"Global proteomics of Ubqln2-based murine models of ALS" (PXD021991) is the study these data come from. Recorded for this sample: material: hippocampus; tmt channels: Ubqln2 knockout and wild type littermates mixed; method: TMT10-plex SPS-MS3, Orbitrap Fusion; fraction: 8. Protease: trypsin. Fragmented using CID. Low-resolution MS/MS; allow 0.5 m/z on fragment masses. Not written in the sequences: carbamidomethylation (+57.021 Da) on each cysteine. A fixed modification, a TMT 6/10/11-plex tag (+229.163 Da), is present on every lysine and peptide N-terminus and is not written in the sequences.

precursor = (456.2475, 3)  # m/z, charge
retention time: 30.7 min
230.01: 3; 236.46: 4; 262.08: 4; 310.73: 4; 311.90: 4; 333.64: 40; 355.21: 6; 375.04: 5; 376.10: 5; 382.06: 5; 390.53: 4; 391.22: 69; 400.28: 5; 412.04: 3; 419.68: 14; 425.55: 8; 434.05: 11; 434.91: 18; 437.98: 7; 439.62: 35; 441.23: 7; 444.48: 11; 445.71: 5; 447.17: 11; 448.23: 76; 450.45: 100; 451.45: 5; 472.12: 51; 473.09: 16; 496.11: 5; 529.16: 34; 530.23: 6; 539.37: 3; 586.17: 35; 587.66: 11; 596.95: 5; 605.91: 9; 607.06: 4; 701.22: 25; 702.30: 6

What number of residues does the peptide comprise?
10 residues in total.

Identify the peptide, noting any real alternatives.
GIEHDNPISR - near certain, 99%

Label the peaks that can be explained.
262.08: y2 | 333.64: b4^2 | 375.04: y3 | 391.22: b5^2 | 400.28: b2 | 419.68: y7^2 | 448.23: b6^2 | 450.45: prec-H2O^3 | 472.12: y4 | 473.09: y4 13C | 529.16: b3 | 530.23: b3 13C | 586.17: y5 | 587.66: b9-H2O^2 | 701.22: y6 | 702.30: y6 13C

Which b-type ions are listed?
b2, b3, b4, b5 and b6.